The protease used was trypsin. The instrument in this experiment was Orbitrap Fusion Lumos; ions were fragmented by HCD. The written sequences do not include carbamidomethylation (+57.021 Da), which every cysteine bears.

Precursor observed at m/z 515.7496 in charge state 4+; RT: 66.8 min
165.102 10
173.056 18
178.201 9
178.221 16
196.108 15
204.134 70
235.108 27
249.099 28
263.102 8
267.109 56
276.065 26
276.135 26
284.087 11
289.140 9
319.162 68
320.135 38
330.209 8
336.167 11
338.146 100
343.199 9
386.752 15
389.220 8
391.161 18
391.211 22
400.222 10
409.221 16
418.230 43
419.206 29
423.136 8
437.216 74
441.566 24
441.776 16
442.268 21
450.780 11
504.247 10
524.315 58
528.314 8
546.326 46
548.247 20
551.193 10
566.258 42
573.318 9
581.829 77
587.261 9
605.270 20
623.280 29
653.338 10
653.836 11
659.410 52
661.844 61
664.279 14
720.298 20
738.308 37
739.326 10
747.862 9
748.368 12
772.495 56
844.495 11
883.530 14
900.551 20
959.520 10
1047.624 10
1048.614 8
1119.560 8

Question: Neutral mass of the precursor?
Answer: 2058.969 Da, where the mass equals 4 times (m/z − 1.00728).

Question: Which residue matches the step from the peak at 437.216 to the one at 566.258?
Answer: Peak-to-peak difference 129.042; matches glutamate (E), residue mass 129.043.

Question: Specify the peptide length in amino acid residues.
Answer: 18 residues.

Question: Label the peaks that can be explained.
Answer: y2 = 204.134, y3 = 319.162, y4 = 418.230, y5 = 546.326, y6 = 659.410, y6^2+ = 330.209, y7 = 772.495, y7^2+ = 386.752, y8 = 900.551, y8^2+ = 450.780, y9 = 1047.624, y9^2+ = 524.315, y10^2+ = 581.829, y11^2+ = 661.844, y11^3+ = 441.566, y13^2+ = 747.862, b2 = 267.109, b3 = 338.146, b4 = 437.216, b5 = 566.258, b6 = 623.280, b7 = 738.308, y4-H2O = 400.222, y8-NH3 = 883.530, y8-NH3^2+ = 442.268, y10-NH3^2+ = 573.318, b2-H2O = 249.099, b3-H2O = 320.135, b4-H2O = 419.206, b6-H2O = 605.270, b7-H2O = 720.298, a4 = 409.221, GD internal = 173.056, DF-CO internal = 235.108, DF internal = 263.102, DC internal = 276.065, FQ internal = 276.135, KVN[Deamidated] internal = 343.199, FQL internal = 389.220, DFQ internal = 391.161, CDF internal = 423.136, DFQL internal = 504.247, CDFQ internal = 551.193, y13^2+ iso1 = 748.368

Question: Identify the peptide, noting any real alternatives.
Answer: EHAVEGDCDFQLLKVN[Deamidated]GK
Confidence: high, 99%

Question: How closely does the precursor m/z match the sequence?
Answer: The calculated m/z is 515.7493, so the error is +0.6 ppm.

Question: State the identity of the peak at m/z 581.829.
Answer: The peak at m/z 581.829 is the ion y10^2+, which here means the last 10 residues (DFQLLKVNGK), charge 2+.

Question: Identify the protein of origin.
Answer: Alpha-2-HS-glycoprotein (EGK_11811, G7MJ30), residues 107 to 124 (shared; other genes: 1).